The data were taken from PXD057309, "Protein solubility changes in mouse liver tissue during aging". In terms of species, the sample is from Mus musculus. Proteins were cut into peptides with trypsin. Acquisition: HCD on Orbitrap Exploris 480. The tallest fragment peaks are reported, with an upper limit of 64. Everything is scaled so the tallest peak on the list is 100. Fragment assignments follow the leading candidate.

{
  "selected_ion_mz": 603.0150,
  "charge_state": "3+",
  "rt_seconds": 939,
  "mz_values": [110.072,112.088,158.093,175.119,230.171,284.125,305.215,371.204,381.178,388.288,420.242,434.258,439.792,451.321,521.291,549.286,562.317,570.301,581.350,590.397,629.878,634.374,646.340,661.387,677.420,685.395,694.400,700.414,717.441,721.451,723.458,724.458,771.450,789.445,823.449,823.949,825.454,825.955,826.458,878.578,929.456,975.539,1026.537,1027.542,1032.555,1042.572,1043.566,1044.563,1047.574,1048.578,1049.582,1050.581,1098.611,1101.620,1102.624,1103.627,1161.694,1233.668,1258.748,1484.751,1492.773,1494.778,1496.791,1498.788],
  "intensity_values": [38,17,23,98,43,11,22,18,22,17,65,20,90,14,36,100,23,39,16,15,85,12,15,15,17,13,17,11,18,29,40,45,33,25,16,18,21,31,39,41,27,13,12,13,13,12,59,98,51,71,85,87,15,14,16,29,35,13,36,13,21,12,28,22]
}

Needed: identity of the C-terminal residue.
Arginine, i.e. R.

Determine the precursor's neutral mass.
With 1.00728 as the proton mass, (m/z − 1.00728) × 3 = 1806.023 Da.

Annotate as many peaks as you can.
175.119 y1
878.578 y5
439.792 y5^2+
1161.694 y8
581.350 y8^2+
1258.748 y9
629.878 y9^2+
694.400 y10^2+
420.242 b1
549.286 b2
646.340 b3
929.456 b6
158.093 y1-NH3
590.397 y2-NH3
685.395 y10-H2O^2+
521.291 a2
284.125 int PAD
381.178 int PPAD
112.088 imm(R-NH3)
305.215 whole tag

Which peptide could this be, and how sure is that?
{"(+304.21)-DEPPADGTLK(+304.21)R": "99%"}
Likely interfering peptide: (+304.21)-EAGVQIAGR [z=2] - b3 562.317, b4 661.387, y7 700.414, y8 771.450, b5 789.445